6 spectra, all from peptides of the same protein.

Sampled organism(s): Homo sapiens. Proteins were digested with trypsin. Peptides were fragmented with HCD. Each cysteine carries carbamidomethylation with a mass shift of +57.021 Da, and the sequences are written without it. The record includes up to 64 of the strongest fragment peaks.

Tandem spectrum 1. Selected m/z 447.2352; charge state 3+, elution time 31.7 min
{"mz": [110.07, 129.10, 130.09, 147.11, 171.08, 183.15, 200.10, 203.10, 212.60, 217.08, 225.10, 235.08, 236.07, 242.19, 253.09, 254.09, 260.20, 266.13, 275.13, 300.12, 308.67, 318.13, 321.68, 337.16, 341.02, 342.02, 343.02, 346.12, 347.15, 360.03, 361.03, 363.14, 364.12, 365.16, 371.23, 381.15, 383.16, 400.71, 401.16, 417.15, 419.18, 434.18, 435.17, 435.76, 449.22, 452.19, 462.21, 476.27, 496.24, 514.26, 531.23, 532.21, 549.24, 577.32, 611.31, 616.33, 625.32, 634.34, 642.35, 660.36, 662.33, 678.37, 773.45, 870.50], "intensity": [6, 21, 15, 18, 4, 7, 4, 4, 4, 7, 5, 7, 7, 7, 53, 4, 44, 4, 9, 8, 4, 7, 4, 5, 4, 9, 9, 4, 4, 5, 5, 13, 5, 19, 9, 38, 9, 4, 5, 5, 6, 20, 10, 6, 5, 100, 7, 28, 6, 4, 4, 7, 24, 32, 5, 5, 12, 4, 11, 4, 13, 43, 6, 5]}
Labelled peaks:
452.19: b4
253.09: b2
260.20: y2
678.37: y6
381.15: b3
577.32: y5
476.27: y4
549.24: b5
129.10: y1-H2O
434.18: b4-H2O
147.11: y1
130.09: y1-NH3
363.14: b3-H2O
662.33: b6
435.17: b4-NH3
371.23: y3-H2O
275.13: b5 2+
300.12: int. TSE-H2O
318.13: int. TSE
242.19: y2-H2O
217.08: int. SE
235.08: b2-H2O
532.21: b5-NH3
419.18: int. TTSE
773.45: y7-H2O
435.76: y8-H2O 2+
110.07: immonium H
364.12: b3-NH3
870.50: y8-H2O
225.10: a2
337.16: int. HQA
266.13: int. HQ
660.36: y6-H2O
200.10: int. QA
634.34: a6
531.23: b5-H2O
203.10: int. TT
Match: DHQAPLTTSEIK
Probability: 99%

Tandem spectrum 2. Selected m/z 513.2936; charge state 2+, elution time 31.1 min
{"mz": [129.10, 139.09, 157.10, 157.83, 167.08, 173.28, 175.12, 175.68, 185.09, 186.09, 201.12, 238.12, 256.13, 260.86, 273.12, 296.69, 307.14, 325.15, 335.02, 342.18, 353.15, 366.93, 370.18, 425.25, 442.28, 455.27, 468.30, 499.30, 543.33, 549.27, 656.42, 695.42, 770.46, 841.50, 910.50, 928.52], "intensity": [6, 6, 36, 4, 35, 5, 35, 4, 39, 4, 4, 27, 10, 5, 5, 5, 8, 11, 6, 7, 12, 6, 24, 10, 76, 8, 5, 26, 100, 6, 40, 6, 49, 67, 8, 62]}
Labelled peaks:
543.33: y5
442.28: y4
841.50: y8
928.52: y9
770.46: y7
656.42: y6
185.09: b2
157.10: a2
167.08: b2-H2O
175.12: y1
238.12: b3-H2O
370.18: b4
353.15: b4-NH3
425.25: y4-NH3
256.13: b3
910.50: y9-H2O
342.18: a4
273.12: int. SAN
186.09: int. AN
Match: PSANITPAVR
Probability: 99%

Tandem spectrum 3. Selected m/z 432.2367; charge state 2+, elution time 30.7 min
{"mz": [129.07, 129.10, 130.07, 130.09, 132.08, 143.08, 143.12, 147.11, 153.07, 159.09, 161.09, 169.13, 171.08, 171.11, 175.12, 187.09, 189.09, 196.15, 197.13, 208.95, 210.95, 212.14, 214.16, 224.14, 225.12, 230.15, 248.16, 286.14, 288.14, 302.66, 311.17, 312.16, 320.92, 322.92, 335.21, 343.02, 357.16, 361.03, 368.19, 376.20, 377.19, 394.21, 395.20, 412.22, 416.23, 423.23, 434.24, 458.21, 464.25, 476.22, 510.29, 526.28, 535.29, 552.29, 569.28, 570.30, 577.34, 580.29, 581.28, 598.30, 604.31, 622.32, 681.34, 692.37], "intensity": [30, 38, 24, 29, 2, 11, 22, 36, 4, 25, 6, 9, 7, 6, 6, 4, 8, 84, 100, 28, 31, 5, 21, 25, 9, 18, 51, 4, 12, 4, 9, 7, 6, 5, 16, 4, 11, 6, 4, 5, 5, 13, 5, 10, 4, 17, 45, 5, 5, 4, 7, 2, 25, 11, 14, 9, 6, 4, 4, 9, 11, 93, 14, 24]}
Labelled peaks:
622.32: y5
248.16: y2
434.24: y3
129.10: y1-H2O
147.11: y1
130.09: y1-NH3
535.29: y4
224.14: b2-H2O
159.09: immonium W
214.16: a2
230.15: y2-H2O
423.23: precursor-H2O 2+
288.14: int. TW
604.31: y5-H2O
412.22: b4-H2O
311.17: b3-H2O
598.30: b5-H2O
225.12: b2-NH3
189.09: int. ST
312.16: b3-NH3
171.08: int. ST-H2O
161.09: int. ST-CO
302.66: y5-H2O 2+
476.22: int. STWT
416.23: y3-H2O
Match: QISTWTK
Probability: 99%

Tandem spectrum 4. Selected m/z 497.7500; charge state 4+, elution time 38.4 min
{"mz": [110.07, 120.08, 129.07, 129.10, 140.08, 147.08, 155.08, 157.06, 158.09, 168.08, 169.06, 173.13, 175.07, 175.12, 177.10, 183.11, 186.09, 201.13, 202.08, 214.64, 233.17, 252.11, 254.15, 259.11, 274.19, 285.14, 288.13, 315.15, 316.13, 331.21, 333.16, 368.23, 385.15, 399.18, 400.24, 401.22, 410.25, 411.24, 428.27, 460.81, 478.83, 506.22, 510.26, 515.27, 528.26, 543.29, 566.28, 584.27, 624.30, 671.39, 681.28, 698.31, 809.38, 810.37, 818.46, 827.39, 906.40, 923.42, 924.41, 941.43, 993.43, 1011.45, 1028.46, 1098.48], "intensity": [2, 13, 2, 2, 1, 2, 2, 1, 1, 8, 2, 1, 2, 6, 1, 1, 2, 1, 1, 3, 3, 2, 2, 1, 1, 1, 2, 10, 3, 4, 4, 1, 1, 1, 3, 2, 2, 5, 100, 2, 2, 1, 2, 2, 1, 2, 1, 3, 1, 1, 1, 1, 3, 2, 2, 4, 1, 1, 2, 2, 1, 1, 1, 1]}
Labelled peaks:
428.27: y4
120.08: immonium F
315.15: b3-H2O
168.08: b2-H2O
175.12: y1
411.24: y4-NH3
331.21: y3
333.16: b3
316.13: b3-NH3
214.64: y4 2+
147.08: int. SS-CO
543.29: y5
169.06: b2-NH3
252.11: int. NH
410.25: y4-H2O
254.15: int. PGV
175.07: int. SS
401.22: y7-NH3 2+
515.27: b5-H2O
155.08: int. PG
818.46: y7
186.09: b2
110.07: immonium H
202.08: int. SN
201.13: int. LS
285.14: int. HF
399.18: int. NHF
528.26: int. HFKD
671.39: y6
158.09: a2
259.11: int. SNG
274.19: y2
173.13: int. LS-CO
183.11: int. LS-H2O
157.06: int. SS-H2O
Match: QGFLSSNGQNHFKDPGVR
Probability: 99%

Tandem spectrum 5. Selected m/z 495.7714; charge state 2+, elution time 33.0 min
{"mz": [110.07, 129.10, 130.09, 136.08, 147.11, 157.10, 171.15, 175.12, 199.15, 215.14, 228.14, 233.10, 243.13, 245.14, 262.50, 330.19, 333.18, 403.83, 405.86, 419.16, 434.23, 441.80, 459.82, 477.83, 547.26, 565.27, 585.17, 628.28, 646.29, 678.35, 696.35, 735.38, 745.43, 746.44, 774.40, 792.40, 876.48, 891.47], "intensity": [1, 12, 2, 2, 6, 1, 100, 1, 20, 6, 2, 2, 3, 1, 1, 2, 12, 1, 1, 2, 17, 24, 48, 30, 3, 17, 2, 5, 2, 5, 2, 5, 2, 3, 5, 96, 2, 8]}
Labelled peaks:
171.15: a2
792.40: y8
199.15: b2
565.27: y5
434.23: y4
333.18: y3
129.10: y1-H2O
891.47: y9
147.11: y1
735.38: y7
678.35: y6
547.26: y5-H2O
130.09: y1-NH3
233.10: int. MT
228.14: int. GGI
419.16: int. MTGE
157.10: int. VG
Match: VVGGIMTGEK
Probability: 99%

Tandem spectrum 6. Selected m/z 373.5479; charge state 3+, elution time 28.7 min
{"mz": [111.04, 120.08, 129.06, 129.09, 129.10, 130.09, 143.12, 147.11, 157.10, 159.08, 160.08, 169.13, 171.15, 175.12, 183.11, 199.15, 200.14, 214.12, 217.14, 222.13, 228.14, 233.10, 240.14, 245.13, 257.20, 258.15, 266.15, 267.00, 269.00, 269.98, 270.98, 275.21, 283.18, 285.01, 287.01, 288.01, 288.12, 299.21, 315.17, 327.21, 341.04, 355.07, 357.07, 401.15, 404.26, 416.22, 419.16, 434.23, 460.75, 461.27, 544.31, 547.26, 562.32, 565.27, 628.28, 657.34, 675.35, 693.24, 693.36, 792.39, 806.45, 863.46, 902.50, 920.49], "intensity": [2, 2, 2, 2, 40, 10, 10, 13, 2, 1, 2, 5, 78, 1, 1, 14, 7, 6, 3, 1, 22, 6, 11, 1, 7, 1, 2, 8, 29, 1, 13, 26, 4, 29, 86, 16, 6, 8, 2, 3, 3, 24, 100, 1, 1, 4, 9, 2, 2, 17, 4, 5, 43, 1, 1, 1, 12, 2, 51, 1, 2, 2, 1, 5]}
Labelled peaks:
171.15: a2
693.36: y6
562.32: y5
129.10: y1-H2O
275.21: y2
228.14: int. GGI
461.27: y4
199.15: b2
147.11: y1
675.35: y6-H2O
130.09: y1-NH3
419.16: int. MTGE
257.20: y2-H2O
214.12: int. VGG
288.12: int. TGE
920.49: y9
544.31: y5-H2O
416.22: int. TGEK
327.21: int. VGGI
315.17: int. GEK
460.75: y9 2+
806.45: y7
404.26: y3
Match: VVGGIMTGEKK
Probability: 99%

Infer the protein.
Adhesion G protein-coupled receptor E1 (ADGRE1, Q14246).

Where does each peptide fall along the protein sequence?
QGFLSSNGQNHFKDPGVR (60-77), QISTWTK (386-392), PSANITPAVR (420-429), DHQAPLTTSEIK (497-508), VVGGIMTGEK (515-524), VVGGIMTGEKK (515-525).

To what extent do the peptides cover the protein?
That is 58 of 886 residues, so 7%.